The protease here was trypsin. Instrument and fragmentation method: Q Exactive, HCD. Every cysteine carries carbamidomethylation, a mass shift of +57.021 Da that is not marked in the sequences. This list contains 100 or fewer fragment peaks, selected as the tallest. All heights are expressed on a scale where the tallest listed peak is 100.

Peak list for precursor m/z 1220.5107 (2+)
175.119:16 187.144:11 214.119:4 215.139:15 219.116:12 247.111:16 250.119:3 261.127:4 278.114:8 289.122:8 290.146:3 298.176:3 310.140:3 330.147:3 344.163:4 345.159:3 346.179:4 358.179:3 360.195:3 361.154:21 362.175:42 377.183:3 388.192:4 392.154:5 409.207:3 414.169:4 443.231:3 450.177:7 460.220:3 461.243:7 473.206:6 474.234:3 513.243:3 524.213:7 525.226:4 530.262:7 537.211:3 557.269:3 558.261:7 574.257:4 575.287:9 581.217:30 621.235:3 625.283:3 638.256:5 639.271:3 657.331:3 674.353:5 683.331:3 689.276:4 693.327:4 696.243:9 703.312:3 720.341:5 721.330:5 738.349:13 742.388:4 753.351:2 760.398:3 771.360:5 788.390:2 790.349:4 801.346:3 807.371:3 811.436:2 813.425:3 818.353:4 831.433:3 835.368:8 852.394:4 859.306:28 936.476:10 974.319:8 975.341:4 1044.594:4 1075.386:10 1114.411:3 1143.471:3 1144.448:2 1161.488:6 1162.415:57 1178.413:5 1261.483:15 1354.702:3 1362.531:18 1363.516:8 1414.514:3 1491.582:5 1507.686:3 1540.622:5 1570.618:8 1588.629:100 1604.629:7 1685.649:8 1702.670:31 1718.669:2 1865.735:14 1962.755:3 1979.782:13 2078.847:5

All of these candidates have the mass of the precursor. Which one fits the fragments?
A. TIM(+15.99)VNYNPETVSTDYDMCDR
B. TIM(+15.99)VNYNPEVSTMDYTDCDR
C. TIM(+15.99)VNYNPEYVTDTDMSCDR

A, sequence TIM(+15.99)VNYNPETVSTDYDMCDR. Match counts for b and y ions: 22 for A, 17 for B and 17 for C.

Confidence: 99%
Ion assignments: 175.119 y(1) | 187.144 a(2) | 214.119 VN internal | 215.139 b(2) | 219.116 M(+15.99)V-CO internal | 247.111 M(+15.99)V internal | 250.119 NY-CO internal | 261.127 IM(+15.99) internal | 278.114 NY internal | 290.146 y(2) | 298.176 b(3)-CH4SO | 344.163 b(3)-H2O | 360.195 IM(+15.99)V internal | 361.154 M(+15.99)VN internal | 362.175 b(3) | 377.183 VNY internal | 392.154 NYN internal | 443.231 b(4)-H2O | 450.177 y(3) | 461.243 b(4) | 558.261 b(5)-NH3 | 575.287 b(5) | 581.217 y(4) | 674.353 b(6)-CH4SO | 696.243 y(5) | 720.341 b(6)-H2O | 721.330 b(6)-NH3 | 738.349 b(6) | 788.390 b(7)-CH4SO | 835.368 b(7)-NH3 | 852.394 b(7) | 859.306 y(6) | 1075.386 y(8) | 1162.415 y(9) | 1261.483 y(10) | 1362.531 y(11) | 1491.582 y(12) | 1570.618 y(13)-H2O | 1588.629 y(13) | 1685.649 y(14)-NH3 | 1702.670 y(14) | 1865.735 y(15) | 1962.755 y(16)-NH3 | 1979.782 y(16) | 2078.847 y(17)